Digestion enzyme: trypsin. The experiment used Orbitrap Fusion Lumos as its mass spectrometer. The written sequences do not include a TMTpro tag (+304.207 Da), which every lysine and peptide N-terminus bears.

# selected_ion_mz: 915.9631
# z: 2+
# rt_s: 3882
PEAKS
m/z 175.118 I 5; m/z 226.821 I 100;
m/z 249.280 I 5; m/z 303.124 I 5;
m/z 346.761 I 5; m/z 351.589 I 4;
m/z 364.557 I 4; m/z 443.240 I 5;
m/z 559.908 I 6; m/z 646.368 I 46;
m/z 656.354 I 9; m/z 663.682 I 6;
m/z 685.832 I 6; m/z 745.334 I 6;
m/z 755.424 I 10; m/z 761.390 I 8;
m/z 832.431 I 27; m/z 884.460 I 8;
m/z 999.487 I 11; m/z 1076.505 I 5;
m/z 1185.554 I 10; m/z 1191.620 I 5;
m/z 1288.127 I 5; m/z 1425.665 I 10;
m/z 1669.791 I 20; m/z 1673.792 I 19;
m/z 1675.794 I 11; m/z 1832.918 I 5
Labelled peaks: 175.118 y1 +R, 646.368 y5, 761.390 y6 +N[Deamidated], 832.431 y7 +A, 1076.505 y9 +ED, 1425.665 y12 +SYV, 656.354 b3 +TSY, 755.424 b4 +V, 884.460 b5 +E, 999.487 b6 +D, 1185.554 b8 +AN[Deamidated]
Plausible peptides:
  TSYVEDAN[Deamidated]MLQVR (firm, 99%)
Modifications: deamidation on N8
Calculated monoisotopic mass: 1829.9154 Da
Error: -2.1 ppm
Share of listed intensity explained: 41%
Protein: Large ribosomal subunit protein bL35 (rpmI, Q6MMK4)
Protein positions: 46-58
Organism: Bdellovibrio bacteriovorus
Neutral mass: 1829.912 Da